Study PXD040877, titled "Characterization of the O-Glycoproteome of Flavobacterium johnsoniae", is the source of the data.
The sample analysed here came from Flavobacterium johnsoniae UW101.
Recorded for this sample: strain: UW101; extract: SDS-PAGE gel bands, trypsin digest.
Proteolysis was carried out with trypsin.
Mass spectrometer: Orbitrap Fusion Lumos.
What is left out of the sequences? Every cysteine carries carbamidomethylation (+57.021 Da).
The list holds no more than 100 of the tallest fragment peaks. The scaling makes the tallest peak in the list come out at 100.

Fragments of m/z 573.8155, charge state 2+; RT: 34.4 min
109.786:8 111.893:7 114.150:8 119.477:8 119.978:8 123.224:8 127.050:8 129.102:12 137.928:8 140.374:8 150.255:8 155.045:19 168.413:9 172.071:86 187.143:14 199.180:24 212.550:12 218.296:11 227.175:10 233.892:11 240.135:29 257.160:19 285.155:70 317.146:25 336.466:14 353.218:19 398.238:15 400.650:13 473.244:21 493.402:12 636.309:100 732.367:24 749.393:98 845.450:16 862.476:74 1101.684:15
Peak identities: 317.146 -> y3 +PSN, 473.244 -> y4 +R, 636.309 -> y5 +Y, 749.393 -> y6 +L, 862.476 -> y7 +L, 172.071 -> b2 +GN, 285.155 -> b3 +I, 398.238 -> b4 +L, 732.367 -> y6-NH3, 845.450 -> y7-NH3, 155.045 -> b2-NH3, 257.160 -> a3, 199.180 -> internal-IL-CO, 227.175 -> internal-IL
Match: GNILLYRPSN
ID confidence: 0.99
Elemental formula: C51H83N15O15 | Calculated monoisotopic mass: 1145.6193 Da | Mass error: -2.5 ppm | Matched intensity: 71% | Backbone bonds with an ion: 6 of 9 | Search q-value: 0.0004 | Protein match: Cytochrome C oxidase Cbb3 (Fjoh_2540, A5FGU4) | Position in protein: 90-99 | Measured neutral mass: 1145.616 Da | Specificity: one end was not made by the enzyme